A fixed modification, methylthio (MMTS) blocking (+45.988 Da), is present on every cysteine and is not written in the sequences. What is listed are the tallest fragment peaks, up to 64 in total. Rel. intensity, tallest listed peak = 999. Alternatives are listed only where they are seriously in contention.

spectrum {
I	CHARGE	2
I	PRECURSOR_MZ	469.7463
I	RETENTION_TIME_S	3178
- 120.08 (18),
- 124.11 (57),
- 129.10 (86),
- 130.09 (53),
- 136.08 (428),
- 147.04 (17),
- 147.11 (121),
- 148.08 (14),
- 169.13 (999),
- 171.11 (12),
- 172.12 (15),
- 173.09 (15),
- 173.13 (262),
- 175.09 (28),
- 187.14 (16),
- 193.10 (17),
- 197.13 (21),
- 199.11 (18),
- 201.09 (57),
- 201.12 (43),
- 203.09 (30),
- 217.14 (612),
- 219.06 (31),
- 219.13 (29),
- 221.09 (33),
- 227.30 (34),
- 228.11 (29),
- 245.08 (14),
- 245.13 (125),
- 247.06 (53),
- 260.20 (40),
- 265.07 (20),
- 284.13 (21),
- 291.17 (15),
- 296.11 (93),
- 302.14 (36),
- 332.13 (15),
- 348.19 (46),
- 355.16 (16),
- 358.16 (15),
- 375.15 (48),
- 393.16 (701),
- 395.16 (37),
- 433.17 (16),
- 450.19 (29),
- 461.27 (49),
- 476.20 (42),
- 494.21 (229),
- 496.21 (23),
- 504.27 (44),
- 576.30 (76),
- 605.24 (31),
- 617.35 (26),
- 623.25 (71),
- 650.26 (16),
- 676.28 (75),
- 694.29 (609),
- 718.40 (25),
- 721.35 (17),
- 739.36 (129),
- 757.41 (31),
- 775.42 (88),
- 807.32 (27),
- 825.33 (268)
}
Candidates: {"YGTIDELK": "90%"}
Molecular formula: C42H67N9O15; Calculated mass: 937.4757 Da; Error: +2.5 ppm; Matched intensity: 16%; Cleavages seen: 6 of 7; Measured neutral mass: 937.478 Da; Order taken from the database: D5-E6
Fragment ions: 129.10: y1-H2O, 130.09: y1-NH3, 136.08: imm. Y, 147.11: y1, 193.10: a2, 221.09: b2, 260.20: y2, 504.27: y4, 617.35: y5, 718.40: y6, 757.41: y7-H2O, 775.42: y7

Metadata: This one is from Arabidopsis thaliana. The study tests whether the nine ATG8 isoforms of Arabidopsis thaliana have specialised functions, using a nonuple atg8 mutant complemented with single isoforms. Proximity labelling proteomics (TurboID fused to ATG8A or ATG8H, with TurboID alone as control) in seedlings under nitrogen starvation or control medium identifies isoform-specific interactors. Sample conditions: strain: Col-0; material: seedlings, 7-day-old; extract: streptavidin pull-down of biotinylated proteins, on-bead trypsin digest. Digest: trypsin. Peptides were fragmented with HCD and the spectra were recorded on Orbitrap Exploris 480.